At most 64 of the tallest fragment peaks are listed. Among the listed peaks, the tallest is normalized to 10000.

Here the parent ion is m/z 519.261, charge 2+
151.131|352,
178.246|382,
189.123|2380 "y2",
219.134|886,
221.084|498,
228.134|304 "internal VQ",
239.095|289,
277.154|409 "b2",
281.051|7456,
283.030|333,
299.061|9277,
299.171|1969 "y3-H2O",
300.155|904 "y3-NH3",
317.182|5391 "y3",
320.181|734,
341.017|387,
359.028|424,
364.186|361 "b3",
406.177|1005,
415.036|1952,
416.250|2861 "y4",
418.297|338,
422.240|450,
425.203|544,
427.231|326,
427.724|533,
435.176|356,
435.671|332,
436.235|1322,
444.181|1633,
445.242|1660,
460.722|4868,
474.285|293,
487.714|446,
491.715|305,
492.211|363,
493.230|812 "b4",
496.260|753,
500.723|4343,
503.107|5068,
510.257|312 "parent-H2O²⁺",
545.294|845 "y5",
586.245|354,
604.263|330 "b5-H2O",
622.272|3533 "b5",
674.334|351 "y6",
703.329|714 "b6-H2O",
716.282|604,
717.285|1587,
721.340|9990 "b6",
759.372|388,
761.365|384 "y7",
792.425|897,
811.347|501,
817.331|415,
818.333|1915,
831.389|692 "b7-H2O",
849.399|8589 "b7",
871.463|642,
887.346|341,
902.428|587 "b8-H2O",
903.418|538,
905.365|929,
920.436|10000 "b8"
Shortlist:
#1 YLSEEVQAV - 99%
Backbone bonds with an ion: 7 of 8
Source protein: Ubiquitin carboxyl-terminal hydrolase 39 (USP39, Q53GS9)
Order not fixed by the main ion series: Y1-L2

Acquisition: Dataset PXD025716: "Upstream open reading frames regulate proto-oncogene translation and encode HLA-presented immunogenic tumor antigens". This one is from Homo sapiens. Recorded for this sample: material: CD34-enriched hematopoietic progenitor cells from mobilized blood; clinical group: benign (no hematological malignancy); extract: HLA class I peptides (W6/32 immunoaffinity); method: nano-LC-MS/MS, Orbitrap Fusion Lumos, CID, positive. There was no protease digestion in this experiment. Spectra were acquired by CID fragmentation.